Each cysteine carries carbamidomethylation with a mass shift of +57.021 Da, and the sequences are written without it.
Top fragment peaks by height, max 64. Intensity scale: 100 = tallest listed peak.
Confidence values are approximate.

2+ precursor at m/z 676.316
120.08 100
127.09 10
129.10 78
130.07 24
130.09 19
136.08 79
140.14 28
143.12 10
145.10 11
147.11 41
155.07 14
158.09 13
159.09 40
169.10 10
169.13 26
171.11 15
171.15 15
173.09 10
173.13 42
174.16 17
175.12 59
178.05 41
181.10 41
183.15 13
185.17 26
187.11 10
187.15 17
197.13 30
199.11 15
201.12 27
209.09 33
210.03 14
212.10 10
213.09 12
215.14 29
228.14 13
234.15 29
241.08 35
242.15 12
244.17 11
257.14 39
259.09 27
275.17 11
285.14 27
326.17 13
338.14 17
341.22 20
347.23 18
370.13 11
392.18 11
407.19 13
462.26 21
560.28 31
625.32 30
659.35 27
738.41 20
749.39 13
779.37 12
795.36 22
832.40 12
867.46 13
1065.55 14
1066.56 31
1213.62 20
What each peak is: [(147.11, "y1+ +K"), (234.15, "y2+ +S"), (347.23, "y3+ +L"), (462.26, "y4+ +D"), (625.32, "y5+ +Y"), (738.41, "y6+ +L"), (867.46, "y7+ +E"), (129.10, "y1-H2O+"), (130.09, "y1-NH3+"), (209.09, "b2-H2O+"), (338.14, "b3-H2O+"), (199.11, "a2+"), (392.18, "internal LYD"), (136.08, "immonium Y")]
Candidates: {"EPEEELYDLSK": "98%"}
Monoisotopic mass: 1350.6191 Da
Backbone bonds with an ion: 7 of 10
Protein: Fermitin family homolog 3 (FERMT3, Q86UX7)
Organism: Homo sapiens
Observed mass: 1350.617 Da

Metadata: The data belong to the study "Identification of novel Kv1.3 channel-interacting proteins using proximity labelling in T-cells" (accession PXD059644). Organism: Homo sapiens. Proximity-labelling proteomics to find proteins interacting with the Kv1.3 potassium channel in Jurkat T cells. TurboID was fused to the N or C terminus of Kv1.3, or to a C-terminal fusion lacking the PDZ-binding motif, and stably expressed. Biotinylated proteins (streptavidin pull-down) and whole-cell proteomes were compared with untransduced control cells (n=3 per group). Recorded for this sample: strain: Jurkat clone E6-1; material: cells; medium: RPMI-1640 with 10% FBS. Enzyme: trypsin. The instrument used was Q Exactive. These are deconvoluted peaks, so an ion of higher charge, the precursor included, can appear at its 1+ m/z.